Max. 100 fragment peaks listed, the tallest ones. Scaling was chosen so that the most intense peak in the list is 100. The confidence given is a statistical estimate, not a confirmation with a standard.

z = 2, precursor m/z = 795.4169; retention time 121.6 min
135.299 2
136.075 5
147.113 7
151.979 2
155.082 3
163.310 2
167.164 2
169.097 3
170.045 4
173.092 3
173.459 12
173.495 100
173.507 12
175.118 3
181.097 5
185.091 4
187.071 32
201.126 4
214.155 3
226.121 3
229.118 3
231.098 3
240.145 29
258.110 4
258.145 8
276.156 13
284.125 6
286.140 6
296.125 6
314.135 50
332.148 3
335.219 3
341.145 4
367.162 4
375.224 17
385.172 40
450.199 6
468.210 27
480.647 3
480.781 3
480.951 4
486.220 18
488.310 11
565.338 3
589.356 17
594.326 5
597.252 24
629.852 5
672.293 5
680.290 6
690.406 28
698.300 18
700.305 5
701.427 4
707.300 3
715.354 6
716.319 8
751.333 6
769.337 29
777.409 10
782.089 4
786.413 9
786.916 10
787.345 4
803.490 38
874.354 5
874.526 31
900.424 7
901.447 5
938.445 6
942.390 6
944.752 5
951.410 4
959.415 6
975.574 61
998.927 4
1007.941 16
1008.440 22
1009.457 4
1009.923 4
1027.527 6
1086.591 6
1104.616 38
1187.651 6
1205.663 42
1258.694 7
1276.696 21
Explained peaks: 147.113 -> y1+, 276.156 -> y2+, 375.224 -> y3+, 488.310 -> y4+, 589.356 -> y5+, 690.406 -> y6+, 803.490 -> y7+, 874.526 -> y8+, 975.574 -> y9+, 1104.616 -> y10+, 1205.663 -> y11+, 1276.696 -> y12+, 185.091 -> b2+, 314.135 -> b3+, 385.172 -> b4+, 486.220 -> b5+, 787.345 -> b8+, 900.424 -> b9+, 258.145 -> y2-H2O+, 1187.651 -> y11-H2O+, 594.326 -> y11-H2O++, 1258.694 -> y12-H2O+, 629.852 -> y12-H2O++, 296.125 -> b3-H2O+, 367.162 -> b4-H2O+, 468.210 -> b5-H2O+, 597.252 -> b6-H2O+, 698.300 -> b7-H2O+, 769.337 -> b8-H2O+, 286.140 -> a3+, 786.413 -> parent-H2O++, 155.082 -> int. AT-H2O, 173.092 -> int. AT, 187.071 -> int. GE, 229.118 -> int. VE, 231.098 -> int. TE, 258.110 -> int. GEA, 332.148 -> int. TET, 786.916 -> parent-H2O++ M+1
ID: (fo)-VGEATETALTTLVEK (90%)
Modified residues: formylation on the N-terminus
Calculated monoisotopic mass: 1588.8196 Da
Mass error: -0.2 ppm
Explained intensity: 64%
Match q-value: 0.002
Measured neutral mass: 1588.819 Da
Residues the ladder does not order: V1-G2

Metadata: This one is from Sus scrofa. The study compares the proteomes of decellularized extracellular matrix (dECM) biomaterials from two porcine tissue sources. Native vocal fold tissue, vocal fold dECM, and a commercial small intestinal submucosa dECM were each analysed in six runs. The sample: material: vocal fold; treatment: native (not decellularized). The peptides come from proteins digested with trypsin. Source instrument: Orbitrap Fusion.